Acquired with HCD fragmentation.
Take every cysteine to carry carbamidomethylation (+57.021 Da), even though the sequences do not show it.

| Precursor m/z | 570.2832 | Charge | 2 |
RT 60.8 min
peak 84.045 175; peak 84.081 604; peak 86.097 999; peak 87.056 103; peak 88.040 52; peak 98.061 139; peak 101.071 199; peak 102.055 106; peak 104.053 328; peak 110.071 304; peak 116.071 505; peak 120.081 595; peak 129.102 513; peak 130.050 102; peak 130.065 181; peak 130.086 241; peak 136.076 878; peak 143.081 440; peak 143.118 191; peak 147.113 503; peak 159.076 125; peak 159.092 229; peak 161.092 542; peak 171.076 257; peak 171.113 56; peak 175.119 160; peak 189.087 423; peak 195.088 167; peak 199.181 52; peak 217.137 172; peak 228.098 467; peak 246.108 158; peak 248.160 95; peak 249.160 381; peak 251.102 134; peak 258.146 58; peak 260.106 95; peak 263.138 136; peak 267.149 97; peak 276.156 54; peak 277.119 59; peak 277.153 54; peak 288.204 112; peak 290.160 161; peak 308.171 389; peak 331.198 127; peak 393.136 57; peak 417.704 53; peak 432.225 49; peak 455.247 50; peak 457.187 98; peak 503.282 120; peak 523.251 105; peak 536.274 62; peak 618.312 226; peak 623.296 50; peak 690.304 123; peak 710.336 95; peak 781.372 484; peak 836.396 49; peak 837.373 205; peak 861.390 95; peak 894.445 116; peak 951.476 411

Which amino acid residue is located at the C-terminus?
That is lysine (K).

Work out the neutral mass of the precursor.
1138.552 Da, where the mass equals 2 times (m/z − 1.00728).

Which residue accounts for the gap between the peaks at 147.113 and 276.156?
A gap of 129.043 fits glutamate (E), residue mass 129.043.

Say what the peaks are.
147.11 (y1 +K) | 276.16 (y2 +E) | 503.28 (y4 +NL) | 618.31 (y5 +D) | 781.37 (y6 +Y) | 951.48 (y8 +GL) | 189.09 (b2 +ST) | 246.11 (b3 +G) | 129.10 (y1-18) | 130.09 (y1-17) | 258.15 (y2-18) | 171.08 (b2-18) | 228.10 (b3-18) | 161.09 (a2) | 143.12 (int. GL-28) | 159.08 (int. TG) | 171.11 (int. GL) | 249.16 (int. LY-28) | 277.15 (int. LY) | 84.05 (immonium E-18) | 84.08 (immonium K-17) | 86.10 (immonium L/I) | 87.06 (immonium N) | 88.04 (immonium D) | 102.06 (immonium E) | 136.08 (immonium Y)

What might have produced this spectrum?
STGLYDNLEK
Probability correct: 0.99

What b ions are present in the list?
b2 and b3.

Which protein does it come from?
NAD-dependent protein deacetylase sirtuin-2 (SIRT2, Q8IXJ6), residues 100 to 109.

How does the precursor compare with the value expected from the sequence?
Calc. m/z 570.2826, error +1.1 ppm.